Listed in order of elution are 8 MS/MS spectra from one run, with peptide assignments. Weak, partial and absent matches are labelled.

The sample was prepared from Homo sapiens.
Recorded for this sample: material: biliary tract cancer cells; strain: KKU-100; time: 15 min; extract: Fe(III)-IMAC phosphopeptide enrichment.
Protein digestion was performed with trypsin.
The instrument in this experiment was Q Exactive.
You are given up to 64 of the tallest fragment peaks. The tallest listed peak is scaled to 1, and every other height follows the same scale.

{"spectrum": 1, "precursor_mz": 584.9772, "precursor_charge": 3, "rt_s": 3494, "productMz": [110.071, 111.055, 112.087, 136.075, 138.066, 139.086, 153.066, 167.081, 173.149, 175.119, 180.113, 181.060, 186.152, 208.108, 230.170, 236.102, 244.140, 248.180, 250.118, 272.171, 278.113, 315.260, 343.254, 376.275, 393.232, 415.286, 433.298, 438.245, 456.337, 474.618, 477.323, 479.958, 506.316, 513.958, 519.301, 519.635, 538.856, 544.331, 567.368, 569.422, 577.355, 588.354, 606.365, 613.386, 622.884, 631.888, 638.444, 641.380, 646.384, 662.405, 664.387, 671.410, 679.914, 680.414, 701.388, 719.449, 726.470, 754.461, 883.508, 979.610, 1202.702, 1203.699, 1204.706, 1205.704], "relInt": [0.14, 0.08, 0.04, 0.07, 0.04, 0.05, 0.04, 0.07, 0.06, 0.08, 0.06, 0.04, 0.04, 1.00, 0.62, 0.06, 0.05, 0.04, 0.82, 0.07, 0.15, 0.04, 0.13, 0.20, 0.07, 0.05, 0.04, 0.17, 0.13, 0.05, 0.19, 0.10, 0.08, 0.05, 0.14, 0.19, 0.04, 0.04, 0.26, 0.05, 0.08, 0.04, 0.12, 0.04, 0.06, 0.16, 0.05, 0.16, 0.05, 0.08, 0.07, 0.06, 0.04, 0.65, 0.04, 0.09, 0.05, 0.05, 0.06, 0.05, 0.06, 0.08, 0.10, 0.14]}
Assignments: 376.275 [y1 +K(+229.16)]; 477.323 [y2 +T]; 606.365 [y3 +E]; 719.449 [y4 +L]; 538.856 [y5^2 +K(+229.16)]; 567.368 [y6^2 +G]; 631.888 [y7^2 +E]; 680.414 [y8^2 +P]; 588.354 [y3-H2O]; 622.884 [y7-H2O^2]; 671.410 [y8-H2O^2]; 544.331 [int. EGK(+229.16)]; 641.380 [int. PEGK(+229.16)]; 754.461 [int. PEGK(+229.16)L]; 883.508 [int. PEGK(+229.16)LE]; 230.170 [intact tag]
Interpretation: (+42.01)-SS(+79.97)PPEGK(+229.16)LETK(+229.16) (high, 90%); alternatively (+42.01)-S(+79.97)SPPEGK(+229.16)LETK(+229.16) (very low, 10%)
From protein: Death-associated protein 1 (DAP, P51397) | Organism: Homo sapiens | Precursor neutral mass: 1751.910 Da | Order not shown by the fragments: S1-P3

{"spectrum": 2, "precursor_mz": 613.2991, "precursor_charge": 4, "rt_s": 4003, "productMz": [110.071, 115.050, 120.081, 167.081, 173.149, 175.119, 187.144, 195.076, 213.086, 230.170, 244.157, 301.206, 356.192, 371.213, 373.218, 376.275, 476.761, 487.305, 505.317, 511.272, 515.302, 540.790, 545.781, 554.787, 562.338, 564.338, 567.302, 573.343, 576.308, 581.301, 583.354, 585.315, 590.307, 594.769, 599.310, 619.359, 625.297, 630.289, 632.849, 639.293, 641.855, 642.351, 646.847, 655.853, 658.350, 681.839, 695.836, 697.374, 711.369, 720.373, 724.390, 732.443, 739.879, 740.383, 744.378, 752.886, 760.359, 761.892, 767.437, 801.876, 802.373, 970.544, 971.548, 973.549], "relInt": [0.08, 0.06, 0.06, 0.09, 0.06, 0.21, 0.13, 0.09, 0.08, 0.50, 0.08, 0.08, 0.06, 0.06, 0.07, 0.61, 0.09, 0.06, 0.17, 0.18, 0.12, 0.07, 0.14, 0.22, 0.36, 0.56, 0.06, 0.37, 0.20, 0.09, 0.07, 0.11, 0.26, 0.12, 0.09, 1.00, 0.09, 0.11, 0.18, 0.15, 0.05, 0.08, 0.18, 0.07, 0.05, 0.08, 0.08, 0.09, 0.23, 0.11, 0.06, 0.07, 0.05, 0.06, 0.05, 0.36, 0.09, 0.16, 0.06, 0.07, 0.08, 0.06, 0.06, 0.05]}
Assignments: 376.275 [y1 +K(+229.16)]; 505.317 [y2 +E]; 562.338 [y3 +G]; 619.359 [y4 +G]; 732.443 [y5 +L]; 301.206 [b1 +(+229.16)-A]; 487.305 [y2-H2O]; 244.157 [y2-H2O^2]; 585.315 [b4-H3PO4]; 371.213 [b5-H3PO4^2]; 476.761 [b7-H3PO4^2]; 639.293 [b10-H3PO4^2]; 695.836 [b11-H3PO4^2]; 760.359 [b12-H3PO4^2]; 230.170 [intact tag]
Interpretation: (+229.16)-AS(+79.97)QSRPNSS(+79.97)ALETLGGEK(+229.16) (very low, 25%); alternatively (+229.16)-AS(+79.97)QSRPNS(+79.97)SALETLGGEK(+229.16) (very low, 20%); alternatively (+229.16)-ASQS(+79.97)RPNSS(+79.97)ALETLGGEK(+229.16) (very low, 20%); alternatively (+229.16)-ASQS(+79.97)RPNS(+79.97)SALETLGGEK(+229.16) (very low, 20%)
From protein: Serine/threonine-protein kinase 10 (STK10, O94804) | Organism: Homo sapiens | Precursor neutral mass: 2449.167 Da

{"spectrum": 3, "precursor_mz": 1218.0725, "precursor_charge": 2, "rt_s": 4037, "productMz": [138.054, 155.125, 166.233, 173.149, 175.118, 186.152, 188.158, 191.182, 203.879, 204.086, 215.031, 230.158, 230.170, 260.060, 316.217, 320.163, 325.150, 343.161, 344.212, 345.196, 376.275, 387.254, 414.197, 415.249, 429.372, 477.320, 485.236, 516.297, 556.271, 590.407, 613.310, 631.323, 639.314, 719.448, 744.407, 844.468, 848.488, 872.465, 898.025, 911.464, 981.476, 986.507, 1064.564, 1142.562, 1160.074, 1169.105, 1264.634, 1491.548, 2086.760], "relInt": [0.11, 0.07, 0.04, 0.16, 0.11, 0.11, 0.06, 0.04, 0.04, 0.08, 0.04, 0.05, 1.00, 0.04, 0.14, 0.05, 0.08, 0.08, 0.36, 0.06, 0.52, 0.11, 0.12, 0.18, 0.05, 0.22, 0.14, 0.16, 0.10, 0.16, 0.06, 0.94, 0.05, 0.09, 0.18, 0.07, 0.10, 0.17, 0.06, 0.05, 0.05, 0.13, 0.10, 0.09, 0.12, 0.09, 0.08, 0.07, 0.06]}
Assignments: 376.275 [y1 +K(+229.16)]; 477.320 [y2 +T]; 590.407 [y3 +L]; 719.448 [y4 +E]; 848.488 [y5 +E]; 1064.564 [y7 +SE]; 344.212 [b1 +(+229.16)-N]; 415.249 [b2 +A]; 516.297 [b3 +T]; 631.323 [b4 +D]; 744.407 [b5 +L]; 872.465 [b6 +Q]; 986.507 [b7 +N]; 1264.634 [y9-H3PO4]; 613.310 [b4-H2O]; 1142.562 [b9-H3PO4]; 316.217 [a1]; 387.254 [a2]; 844.468 [a6]; 230.170 [intact tag]
Interpretation: (+229.16)-NATDLQNSS(+79.97)MSEEELTK(+229.16) (high, 85%); alternatively (+229.16)-NATDLQNS(+79.97)SMSEEELTK(+229.16) (very low, 15%)
From protein: Peroxisomal biogenesis factor 19 (PEX19, P40855) | Organism: Homo sapiens | Precursor neutral mass: 2434.130 Da | Order not shown by the fragments: S8-M10, S11-E12

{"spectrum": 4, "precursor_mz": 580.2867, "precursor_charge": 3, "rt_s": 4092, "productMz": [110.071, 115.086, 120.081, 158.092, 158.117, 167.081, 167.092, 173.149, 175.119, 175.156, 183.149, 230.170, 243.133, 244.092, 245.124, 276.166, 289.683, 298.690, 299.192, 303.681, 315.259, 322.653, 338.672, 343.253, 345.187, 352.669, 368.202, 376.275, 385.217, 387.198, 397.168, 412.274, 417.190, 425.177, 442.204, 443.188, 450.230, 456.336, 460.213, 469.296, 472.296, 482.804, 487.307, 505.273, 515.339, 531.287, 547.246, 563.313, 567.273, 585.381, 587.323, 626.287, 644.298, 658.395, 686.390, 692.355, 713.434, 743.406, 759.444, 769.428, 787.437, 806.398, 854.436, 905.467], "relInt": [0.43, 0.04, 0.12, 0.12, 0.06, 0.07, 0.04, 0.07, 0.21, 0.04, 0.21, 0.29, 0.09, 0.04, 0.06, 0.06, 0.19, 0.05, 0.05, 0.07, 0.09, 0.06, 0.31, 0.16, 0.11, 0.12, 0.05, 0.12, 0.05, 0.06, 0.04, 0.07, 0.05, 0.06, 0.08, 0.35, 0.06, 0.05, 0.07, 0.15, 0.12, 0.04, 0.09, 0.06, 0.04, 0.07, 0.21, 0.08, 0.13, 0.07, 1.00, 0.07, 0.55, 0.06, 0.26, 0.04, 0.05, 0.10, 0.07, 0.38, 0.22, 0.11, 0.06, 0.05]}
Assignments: 175.119 [y1 +R]; 276.166 [y2 +T]; 343.253 [b1 +(+229.16)-I]; 472.296 [b2 +E]; 587.323 [b3 +D]; 686.390 [b4 +V]; 787.437 [b5 +T]; 158.092 [y1-NH3]; 345.187 [y3-H3PO4]; 460.213 [y4-H3PO4]; 547.246 [y5-H3PO4]; 644.298 [y6-H3PO4]; 322.653 [y6-H3PO4^2]; 854.436 [y8-H3PO4]; 769.428 [b5-H2O]; 315.259 [a1]; 658.395 [a4]; 759.444 [a5]; 230.170 [intact tag]
Interpretation: (+229.16)-IEDVTPIPSDS(+79.97)TR (high, 85%); alternatively (+229.16)-IEDVTPIPSDST(+79.97)R (very low, 10%); alternatively (+229.16)-IEDVTPIPS(+79.97)DSTR (very low, 5%)
From protein: Small ribosomal subunit protein uS11 (RPS14, P62263) | Organism: Homo sapiens | Precursor neutral mass: 1737.838 Da | Order not shown by the fragments: P6-S11

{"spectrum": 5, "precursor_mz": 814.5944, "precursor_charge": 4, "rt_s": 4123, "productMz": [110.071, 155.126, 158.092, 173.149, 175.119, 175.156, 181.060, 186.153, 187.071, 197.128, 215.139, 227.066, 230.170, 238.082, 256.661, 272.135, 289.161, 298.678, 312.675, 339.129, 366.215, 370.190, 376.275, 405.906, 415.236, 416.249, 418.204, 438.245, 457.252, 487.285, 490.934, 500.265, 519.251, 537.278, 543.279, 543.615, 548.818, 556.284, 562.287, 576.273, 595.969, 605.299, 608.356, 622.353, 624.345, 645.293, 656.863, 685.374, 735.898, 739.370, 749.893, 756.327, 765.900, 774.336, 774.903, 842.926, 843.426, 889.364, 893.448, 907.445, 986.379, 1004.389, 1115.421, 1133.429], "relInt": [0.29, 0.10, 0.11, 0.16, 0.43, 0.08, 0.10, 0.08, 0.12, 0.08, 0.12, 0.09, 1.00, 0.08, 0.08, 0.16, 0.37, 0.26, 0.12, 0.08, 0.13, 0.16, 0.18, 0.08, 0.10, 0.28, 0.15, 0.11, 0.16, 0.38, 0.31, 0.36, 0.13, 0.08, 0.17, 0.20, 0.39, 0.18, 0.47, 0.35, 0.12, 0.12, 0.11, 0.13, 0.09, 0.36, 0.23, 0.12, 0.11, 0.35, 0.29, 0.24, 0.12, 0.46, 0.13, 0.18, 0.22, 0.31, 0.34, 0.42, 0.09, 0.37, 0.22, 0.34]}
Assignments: 175.119 [y1 +R]; 289.161 [y2 +N]; 418.204 [y3 +E]; 519.251 [y4 +T]; 576.273 [y5 +G]; 416.249 [b1 +(+229.16)-W]; 487.285 [b2 +A]; 624.345 [b3 +H]; 312.675 [b3^2]; 739.370 [b4 +D]; 370.190 [b4^2]; 548.818 [b5^2 +K(+229.16)]; 366.215 [b5^3]; 622.353 [b6^2 +F]; 415.236 [b6^3]; 158.092 [y1-NH3]; 272.135 [y2-NH3]; 645.293 [y6-H3PO4]; 774.336 [y7-H3PO4]; 889.364 [y8-H3PO4]; 1004.389 [y9-H3PO4]; 1133.429 [y10-H3PO4]; 656.863 [b7-H3PO4^2]; 685.374 [b8-H3PO4^2]; 749.893 [b9-H3PO4^2]; 842.926 [b11-H3PO4^2]; 907.445 [b12-H3PO4^2]; 187.071 [int. GE]; 110.071 [immonium H]; 230.170 [intact tag]; 843.426 [b11-H3PO4^2 M+1]
Interpretation: (+229.16)-WAHDK(+229.16)FS(+79.97)GEEGEIEDDES(+79.97)GTENR (very high, 99%)
From protein: Thyroid hormone receptor-associated protein 3 (THRAP3, Q9Y2W1) | Organism: Homo sapiens | Precursor neutral mass: 3254.348 Da | Order not shown by the fragments: S7-S18

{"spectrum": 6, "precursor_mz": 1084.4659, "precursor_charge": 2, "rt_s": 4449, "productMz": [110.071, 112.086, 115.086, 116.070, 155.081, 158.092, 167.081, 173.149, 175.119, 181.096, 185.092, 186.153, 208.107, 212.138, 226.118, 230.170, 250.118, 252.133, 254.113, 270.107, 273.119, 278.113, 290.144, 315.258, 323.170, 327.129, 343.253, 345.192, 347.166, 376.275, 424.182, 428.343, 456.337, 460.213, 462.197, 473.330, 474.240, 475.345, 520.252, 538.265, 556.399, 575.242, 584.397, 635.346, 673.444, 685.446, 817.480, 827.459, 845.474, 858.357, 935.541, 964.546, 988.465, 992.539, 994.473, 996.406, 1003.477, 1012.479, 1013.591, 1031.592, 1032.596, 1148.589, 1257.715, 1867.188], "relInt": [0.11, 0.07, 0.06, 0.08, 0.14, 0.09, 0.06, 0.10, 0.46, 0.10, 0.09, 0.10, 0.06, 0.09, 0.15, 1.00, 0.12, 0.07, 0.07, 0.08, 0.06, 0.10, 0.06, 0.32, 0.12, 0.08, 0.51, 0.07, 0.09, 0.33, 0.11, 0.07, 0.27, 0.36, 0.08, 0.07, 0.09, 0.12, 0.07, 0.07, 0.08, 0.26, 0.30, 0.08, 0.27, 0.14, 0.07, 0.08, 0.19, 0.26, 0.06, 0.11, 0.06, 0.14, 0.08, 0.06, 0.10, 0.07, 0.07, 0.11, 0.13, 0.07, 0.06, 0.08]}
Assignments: 175.119 [y1 +R]; 290.144 [y2 +D]; 343.253 [b1 +(+229.16)-L]; 456.337 [b2 +L]; 584.397 [b3 +Q]; 685.446 [b4 +T]; 845.474 [b5 +C(+57.02)]; 992.539 [b6 +F]; 158.092 [y1-NH3]; 273.119 [y2-NH3]; 460.213 [y4-CH4SO]; 575.242 [y5-CH4SO]; 858.357 [y8-CH4SO]; 827.459 [b5-H2O]; 1148.589 [b8-H3PO4]; 315.258 [a1]; 428.343 [a2]; 556.399 [a3]; 817.480 [a5]; 964.546 [a6]; 112.086 [immonium R-NH3]; 230.170 [intact tag]
Interpretation: (+229.16)-LLQTC(+57.02)FSS(+79.97)PADDSM(+15.99)DR (moderate, 70%); alternatively (+229.16)-LLQTC(+57.02)FS(+79.97)SPADDSM(+15.99)DR (very low, 20%); alternatively (+229.16)-LLQTC(+57.02)FSSPADDS(+79.97)M(+15.99)DR (very low, 10%)
From protein: Hsp70-binding protein 1 (HSPBP1, Q9NZL4) | Organism: Homo sapiens | Precursor neutral mass: 2166.917 Da

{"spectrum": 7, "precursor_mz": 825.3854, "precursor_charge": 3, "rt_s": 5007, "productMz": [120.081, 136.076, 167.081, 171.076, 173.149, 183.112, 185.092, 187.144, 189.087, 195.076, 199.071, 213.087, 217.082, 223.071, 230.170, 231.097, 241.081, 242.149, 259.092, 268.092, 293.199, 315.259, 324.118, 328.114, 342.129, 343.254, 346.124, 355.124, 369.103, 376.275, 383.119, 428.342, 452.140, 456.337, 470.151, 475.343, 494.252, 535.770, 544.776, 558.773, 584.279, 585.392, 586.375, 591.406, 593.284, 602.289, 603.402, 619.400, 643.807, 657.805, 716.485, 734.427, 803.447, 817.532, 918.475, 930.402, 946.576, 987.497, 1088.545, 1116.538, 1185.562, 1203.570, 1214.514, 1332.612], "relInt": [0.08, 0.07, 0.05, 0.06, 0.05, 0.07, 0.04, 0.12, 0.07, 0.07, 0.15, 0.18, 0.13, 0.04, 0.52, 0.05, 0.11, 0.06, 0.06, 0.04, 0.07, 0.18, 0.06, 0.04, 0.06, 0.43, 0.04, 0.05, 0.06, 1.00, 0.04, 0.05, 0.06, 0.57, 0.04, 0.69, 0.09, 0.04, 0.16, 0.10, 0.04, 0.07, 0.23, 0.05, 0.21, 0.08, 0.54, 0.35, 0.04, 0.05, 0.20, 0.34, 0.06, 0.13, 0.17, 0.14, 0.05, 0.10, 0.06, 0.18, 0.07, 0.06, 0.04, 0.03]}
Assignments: 376.275 [y1 +K(+229.16)]; 475.343 [y2 +V]; 603.402 [y3 +Q]; 716.485 [y4 +L]; 817.532 [y5 +T]; 946.576 [y6 +E]; 343.254 [b1 +(+229.16)-I]; 456.337 [b2 +I]; 619.400 [b3 +Y]; 734.427 [b4 +D]; 585.392 [y3-H2O]; 586.375 [y3-NH3]; 803.447 [b5-H3PO4]; 918.475 [b6-H3PO4]; 1214.514 [b8-H3PO4]; 315.259 [a1]; 428.342 [a2]; 591.406 [a3]; 189.087 [int. ES-CO]; 199.071 [int. ES-H2O]; 213.087 [int. ET-H2O]; 217.082 [int. ES]; 231.097 [int. ET]; 241.081 [int. EE-H2O]; 242.149 [int. LQ]; 259.092 [int. EE]; 328.114 [int. ESE-H2O]; 346.124 [int. ESE]; 136.076 [immonium Y]; 230.170 [intact tag]
Interpretation: (+229.16)-IIYDS(+79.97)DS(+79.97)ESEETLQVK(+229.16) (moderate, 75%); alternatively (+229.16)-IIYDS(+79.97)DSES(+79.97)EETLQVK(+229.16) (very low, 20%)
From protein: Replication factor C subunit 1 (RFC1, P35251) | Organism: Homo sapiens | Precursor neutral mass: 2473.134 Da

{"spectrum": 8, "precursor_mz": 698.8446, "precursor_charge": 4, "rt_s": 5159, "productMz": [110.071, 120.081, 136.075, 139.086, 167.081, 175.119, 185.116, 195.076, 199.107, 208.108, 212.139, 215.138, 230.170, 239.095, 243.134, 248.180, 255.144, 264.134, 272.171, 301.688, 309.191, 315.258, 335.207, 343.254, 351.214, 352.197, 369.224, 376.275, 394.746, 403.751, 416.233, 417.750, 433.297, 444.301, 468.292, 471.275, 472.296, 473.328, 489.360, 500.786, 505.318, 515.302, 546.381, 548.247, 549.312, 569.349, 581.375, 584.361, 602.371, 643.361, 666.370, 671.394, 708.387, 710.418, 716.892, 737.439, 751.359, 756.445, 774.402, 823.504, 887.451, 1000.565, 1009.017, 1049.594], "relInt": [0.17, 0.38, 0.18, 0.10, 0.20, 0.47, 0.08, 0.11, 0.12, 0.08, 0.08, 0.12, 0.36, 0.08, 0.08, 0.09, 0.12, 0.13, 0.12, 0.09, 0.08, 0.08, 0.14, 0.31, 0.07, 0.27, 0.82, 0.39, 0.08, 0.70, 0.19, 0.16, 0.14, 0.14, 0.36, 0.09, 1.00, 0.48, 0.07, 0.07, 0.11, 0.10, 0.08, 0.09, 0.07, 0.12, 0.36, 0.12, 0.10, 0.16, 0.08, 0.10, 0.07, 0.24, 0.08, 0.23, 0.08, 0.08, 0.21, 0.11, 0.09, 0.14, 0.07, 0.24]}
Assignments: 175.119 [y1 +R]; 272.171 [y2 +P]; 369.224 [y3 +P]; 185.116 [y3^2]; 468.292 [y4 +V]; 581.375 [y5 +L]; 710.418 [y6 +E]; 823.504 [y7 +L]; 1049.594 [y9 +PE]; 343.254 [b1 +(+229.16)-L]; 472.296 [b2 +E]; 569.349 [b3 +P]; 255.144 [y2-NH3]; 351.214 [y3-H2O]; 352.197 [y3-NH3]; 737.439 [b5-H3PO4]; 315.258 [a1]; 444.301 [a2]; 215.138 [int. EL-CO]; 243.134 [int. EL]; 548.247 [int. PPHTD]; 110.071 [immonium H]; 230.170 [intact tag]
Interpretation: (+229.16)-LEPVS(+79.97)PPS(+79.97)PPHTDPELELVPPR (high, 85%); alternatively (+229.16)-LEPVS(+79.97)PPSPPHT(+79.97)DPELELVPPR (very low, 15%)
From protein: Nuclear receptor corepressor 2 (NCOR2, Q9Y618) | Organism: Homo sapiens | Precursor neutral mass: 2791.349 Da | Order not shown by the fragments: V4-D13, P14-E15